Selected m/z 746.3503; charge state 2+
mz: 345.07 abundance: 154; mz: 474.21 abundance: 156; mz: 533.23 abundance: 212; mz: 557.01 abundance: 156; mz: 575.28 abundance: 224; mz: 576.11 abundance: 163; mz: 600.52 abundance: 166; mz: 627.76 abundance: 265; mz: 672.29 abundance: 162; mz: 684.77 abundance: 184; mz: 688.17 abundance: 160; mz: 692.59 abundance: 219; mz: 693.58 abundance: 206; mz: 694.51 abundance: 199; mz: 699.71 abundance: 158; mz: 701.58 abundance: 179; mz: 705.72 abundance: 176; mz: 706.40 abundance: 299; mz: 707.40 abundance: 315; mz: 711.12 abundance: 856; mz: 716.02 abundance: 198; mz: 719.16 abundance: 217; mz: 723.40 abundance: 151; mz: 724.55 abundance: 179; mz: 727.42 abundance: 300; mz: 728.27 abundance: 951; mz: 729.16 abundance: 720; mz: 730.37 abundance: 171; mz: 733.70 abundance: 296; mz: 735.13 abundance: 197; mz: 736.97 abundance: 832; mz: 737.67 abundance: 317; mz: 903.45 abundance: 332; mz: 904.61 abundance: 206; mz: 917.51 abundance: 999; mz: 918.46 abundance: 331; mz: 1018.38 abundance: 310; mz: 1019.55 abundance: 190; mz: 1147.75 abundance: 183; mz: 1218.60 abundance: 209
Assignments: 533.23 y5, 707.40 y6, 917.51 y8, 1018.38 y9, 1147.75 y10, 1218.60 y11, 345.07 b3, 474.21 b4, 575.28 b5, 672.29 b6, 736.97 precursor-H2O++, 918.46 y8 iso1, 1019.55 y9 iso1
Sequence: C[Carbamidomethyl]LAETPLC[Propionamide]GATER [fairly confident]
Modifications: carbamidomethylation on C1 and propionamide on C8 | Mass error: +0.2 ppm | Share of listed intensity explained: 36% | Bonds covered: 7 of 12 | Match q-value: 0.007 | Source protein: PDZ domain-containing protein 8 (Pdzd8, B9EJ80) | Order not shown by the fragments: C1-L2, G9-R13

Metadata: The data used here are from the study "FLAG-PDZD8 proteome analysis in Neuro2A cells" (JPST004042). organism=Mus musculus. Sample conditions: strain: Neuro2A; material: cells; extract: anti-FLAG immunoprecipitate, SDS-PAGE separated. Digestion enzyme: trypsin. Instrument of acquisition: LTQ Orbitrap. MS2 resolution: low (0.5 m/z tolerance).